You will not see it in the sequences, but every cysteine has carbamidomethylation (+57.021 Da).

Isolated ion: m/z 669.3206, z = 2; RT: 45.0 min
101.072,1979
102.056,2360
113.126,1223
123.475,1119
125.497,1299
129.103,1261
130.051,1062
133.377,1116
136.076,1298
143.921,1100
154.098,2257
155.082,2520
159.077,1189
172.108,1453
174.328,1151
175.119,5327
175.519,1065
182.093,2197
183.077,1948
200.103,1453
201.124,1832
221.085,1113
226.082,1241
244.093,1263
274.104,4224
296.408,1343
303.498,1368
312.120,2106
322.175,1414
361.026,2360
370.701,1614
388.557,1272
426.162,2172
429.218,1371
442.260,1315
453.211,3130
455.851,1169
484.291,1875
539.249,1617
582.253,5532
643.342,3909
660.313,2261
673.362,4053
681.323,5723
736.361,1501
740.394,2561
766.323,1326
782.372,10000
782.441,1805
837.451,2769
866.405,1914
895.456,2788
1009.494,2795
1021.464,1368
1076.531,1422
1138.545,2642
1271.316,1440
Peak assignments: 175.119 (y1 +R), 453.211 (y3 +YD), 582.253 (y4 +E), 681.323 (y5 +V), 782.372 (y6 +T), 895.456 (y7 +L), 1009.494 (y8 +N), 1138.545 (y9 +E), 200.103 (b2 +QA), 182.093 (b2-H2O), 183.077 (b2-NH3), 312.120 (b3-NH3), 426.162 (b4-NH3), 539.249 (b5-NH3), 101.072 (a1), 172.108 (a2), 660.313 (prec-H2O^2), 201.124 (TV internal), 226.082 (EN-H2O internal), 244.093 (EN internal), 102.056 (Imm-E), 136.076 (Imm-Y)
Candidates, best first: {"QAENLTVEYDR": "99%"}
Modified residues: none
Calculated monoisotopic mass: 1336.6259 Da
Precursor error: +0.6 ppm
Bonds covered: 8 of 10
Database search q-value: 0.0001
Protein match: Endoplasmic reticulum transmembrane protein (BCAP31, A0A671THR7)
Protein positions: 215-225
Protein's organism: Sparus aurata
Observed mass: 1336.627 Da
Stretches of unproven order: Q1-A2, Y9-D10

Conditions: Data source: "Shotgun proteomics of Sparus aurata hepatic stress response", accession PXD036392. The sample was sourced from Sparus aurata. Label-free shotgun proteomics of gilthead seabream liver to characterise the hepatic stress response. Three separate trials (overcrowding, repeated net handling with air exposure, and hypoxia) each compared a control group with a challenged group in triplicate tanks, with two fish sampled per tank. Experimental condition: material: liver; trial: overcrowding; time: 54 days. The proteins had been digested by trypsin. The instrument in this experiment was Q Exactive.